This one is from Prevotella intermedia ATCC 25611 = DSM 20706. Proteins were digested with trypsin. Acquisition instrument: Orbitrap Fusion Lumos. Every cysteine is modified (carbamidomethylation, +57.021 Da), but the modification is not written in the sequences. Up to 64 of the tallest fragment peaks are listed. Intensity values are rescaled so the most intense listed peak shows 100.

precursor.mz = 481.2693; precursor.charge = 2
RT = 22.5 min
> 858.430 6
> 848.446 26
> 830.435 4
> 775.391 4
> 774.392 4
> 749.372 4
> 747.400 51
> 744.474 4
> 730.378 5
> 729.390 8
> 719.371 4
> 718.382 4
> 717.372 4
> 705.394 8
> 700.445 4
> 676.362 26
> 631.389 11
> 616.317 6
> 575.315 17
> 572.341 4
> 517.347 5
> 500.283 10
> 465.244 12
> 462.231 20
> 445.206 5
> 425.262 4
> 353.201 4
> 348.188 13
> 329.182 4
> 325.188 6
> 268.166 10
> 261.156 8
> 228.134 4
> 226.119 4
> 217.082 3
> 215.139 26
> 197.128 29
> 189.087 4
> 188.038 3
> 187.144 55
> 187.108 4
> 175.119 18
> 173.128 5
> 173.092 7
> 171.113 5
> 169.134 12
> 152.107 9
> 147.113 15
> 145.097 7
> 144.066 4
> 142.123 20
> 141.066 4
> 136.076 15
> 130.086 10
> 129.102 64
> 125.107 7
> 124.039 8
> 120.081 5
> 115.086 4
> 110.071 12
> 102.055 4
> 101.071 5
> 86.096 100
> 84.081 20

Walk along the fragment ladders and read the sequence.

The precursor ion at m/z 481.2693 carries charge 2+, so its neutral mass is 960.524 Da.

In the y series, reading runs from the C-terminus and begins at water plus a proton (19.018):
y1 147.113: +128.095 = K
y2 261.156: +114.043 = N
y3 348.188: +87.032 = S
y4 462.231: +114.043 = N
y5 575.315: +113.084 = L/I
y6 676.362: +101.047 = T
y7 747.400: +71.038 = A
y8 848.446: +101.046 = T
From the last y ion to the intact peptide (MH+): 113.09 = L/I

Assigned peptide LTATLNSNK, theoretical mass 960.524 Da. Note that the steps do not separate L from I.

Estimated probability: 99%
Fragment assignments:
86.10 → immonium L/I
129.10 → y1-18
187.14 → a2
747.40 → y7
197.13 → b2-18
215.14 → b2
848.45 → y8
676.36 → y6
462.23 → y4
84.08 → immonium K-17
575.32 → y5
147.11 → y1
348.19 → y3
130.09 → y1-17
268.17 → b3-18
261.16 → y2
729.39 → y7-18
145.10 → internal TA-28
173.09 → internal TA
445.21 → y4-17
730.38 → y7-17
830.44 → y8-18
228.13 → internal LN
329.18 → internal TLN